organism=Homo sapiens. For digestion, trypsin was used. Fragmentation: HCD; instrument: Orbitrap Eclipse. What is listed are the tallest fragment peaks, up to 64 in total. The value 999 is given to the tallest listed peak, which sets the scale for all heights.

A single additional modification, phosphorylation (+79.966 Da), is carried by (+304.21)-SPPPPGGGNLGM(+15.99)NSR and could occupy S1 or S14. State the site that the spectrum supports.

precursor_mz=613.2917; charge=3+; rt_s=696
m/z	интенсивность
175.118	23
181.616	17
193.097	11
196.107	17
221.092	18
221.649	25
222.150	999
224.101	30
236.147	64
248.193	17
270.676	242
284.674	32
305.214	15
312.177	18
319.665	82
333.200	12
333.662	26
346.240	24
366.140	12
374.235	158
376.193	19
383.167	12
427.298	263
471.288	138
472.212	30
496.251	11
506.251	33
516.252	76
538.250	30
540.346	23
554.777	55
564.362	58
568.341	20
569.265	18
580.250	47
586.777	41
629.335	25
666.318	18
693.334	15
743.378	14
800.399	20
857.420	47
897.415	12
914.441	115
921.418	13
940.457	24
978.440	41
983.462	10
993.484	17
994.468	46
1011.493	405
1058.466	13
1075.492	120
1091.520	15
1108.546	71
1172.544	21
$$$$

The assignment to S1 agrees with y5 at 580.250, y10 at 978.440 and y11 at 1075.492, while the assignment to S14 does not. Modification site S1, peptide (+304.21)-S(+79.97)PPPPGGGNLGM(+15.99)NSR.

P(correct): 99%
Identified fragments: 175.118 (y1), 305.214 (intact tag), 376.193 (y3), 471.288 (b2-H3PO4), 472.212 (b1), 506.251 (y11-CH4SO^2), 516.252 (y5-CH4SO), 538.250 (y11^2), 554.777 (y12-CH4SO^2), 568.341 (b3-H3PO4), 569.265 (b2), 580.250 (y5), 586.777 (y12^2), 629.335 (y6-CH4SO), 666.318 (b3), 693.334 (y6), 743.378 (y7-CH4SO), 800.399 (y8-CH4SO), 857.420 (y9-CH4SO), 914.441 (y10-CH4SO), 921.418 (y9), 978.440 (y10), 1011.493 (y11-CH4SO), 1058.466 (y11-NH3), 1075.492 (y11), 1108.546 (y12-CH4SO), 1172.544 (y12)